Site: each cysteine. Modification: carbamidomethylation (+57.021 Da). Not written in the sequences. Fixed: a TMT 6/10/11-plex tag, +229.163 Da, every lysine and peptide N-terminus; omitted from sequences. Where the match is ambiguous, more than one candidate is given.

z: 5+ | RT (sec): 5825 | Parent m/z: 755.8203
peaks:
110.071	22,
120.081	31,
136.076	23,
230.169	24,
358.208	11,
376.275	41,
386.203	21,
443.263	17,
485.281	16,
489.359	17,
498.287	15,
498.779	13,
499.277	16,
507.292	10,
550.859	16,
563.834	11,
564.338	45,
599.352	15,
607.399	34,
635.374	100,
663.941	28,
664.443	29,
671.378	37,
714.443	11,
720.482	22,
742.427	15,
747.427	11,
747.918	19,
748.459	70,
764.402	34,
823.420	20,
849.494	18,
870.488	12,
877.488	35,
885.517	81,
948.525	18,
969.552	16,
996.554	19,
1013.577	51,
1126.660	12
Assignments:
H immonium 110.071
F immonium 120.081
Y immonium 136.076
whole tag 230.169
b6++ 550.859
b7++ 607.399
b8++ 663.941
b8++ 13C 664.443
b9++ 720.482
y7+ 823.420
Sequences that fit: {"SVKDLVILLYETALLSSGFSLEDPQTHANR": "60%"}
Observed mass: 3774.065 Da

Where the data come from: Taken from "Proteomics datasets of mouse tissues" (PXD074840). The origin of the sample is Mus musculus. Sample conditions: strain: C57BL/6N; sex: male and female mixed in TMT set. Protease: trypsin. For these measurements the instrument was Orbitrap Exploris 240 and fragmentation was done by HCD.